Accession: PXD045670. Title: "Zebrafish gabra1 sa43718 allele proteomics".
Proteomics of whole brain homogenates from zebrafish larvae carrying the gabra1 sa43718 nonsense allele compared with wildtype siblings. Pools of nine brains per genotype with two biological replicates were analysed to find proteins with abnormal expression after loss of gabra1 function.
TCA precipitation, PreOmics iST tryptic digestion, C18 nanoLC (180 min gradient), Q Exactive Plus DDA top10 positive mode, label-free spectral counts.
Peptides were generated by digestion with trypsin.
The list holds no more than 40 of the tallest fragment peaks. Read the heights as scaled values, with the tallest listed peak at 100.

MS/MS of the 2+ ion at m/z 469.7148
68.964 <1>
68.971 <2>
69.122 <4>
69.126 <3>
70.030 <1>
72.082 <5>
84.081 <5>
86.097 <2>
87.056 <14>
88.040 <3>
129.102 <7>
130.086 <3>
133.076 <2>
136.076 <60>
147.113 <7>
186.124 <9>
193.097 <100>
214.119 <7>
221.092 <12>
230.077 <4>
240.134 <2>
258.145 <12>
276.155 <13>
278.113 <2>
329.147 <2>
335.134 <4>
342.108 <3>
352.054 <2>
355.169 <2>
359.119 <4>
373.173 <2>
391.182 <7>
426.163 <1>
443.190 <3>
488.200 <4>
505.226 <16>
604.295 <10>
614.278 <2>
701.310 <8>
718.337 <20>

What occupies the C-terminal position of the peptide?
Lysine, written K.

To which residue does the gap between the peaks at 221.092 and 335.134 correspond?
The match is asparagine (N): gap 114.042, residue mass 114.043.

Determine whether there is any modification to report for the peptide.
Modifications to report: none.

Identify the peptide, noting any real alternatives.
GYNVNDEK, probability 0.99

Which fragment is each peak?
m/z 72.082: imm(V)
m/z 84.081: imm(K-17)
m/z 87.056: imm(N)
m/z 88.040: imm(D)
m/z 129.102: y1-18
m/z 130.086: y1-17
m/z 136.076: imm(Y)
m/z 147.113: y1
m/z 186.124: int(NV-28)
m/z 193.097: a2
m/z 214.119: int(NV)
m/z 221.092: b2
m/z 230.077: int(ND)
m/z 258.145: y2-18
m/z 276.155: y2
m/z 278.113: int(YN)
m/z 329.147: int(VND)
m/z 335.134: b3
m/z 359.119: int(NDE)
m/z 373.173: y3-18
m/z 391.182: y3
m/z 443.190: int(NVND)
m/z 488.200: y4-17
m/z 505.226: y4
m/z 604.295: y5
m/z 701.310: y6-17
m/z 718.337: y6

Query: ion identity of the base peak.
m/z 193.097, ion a2, the first 2 residues (GY), charge 1+, minus CO.

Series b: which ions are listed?
b2 and b3.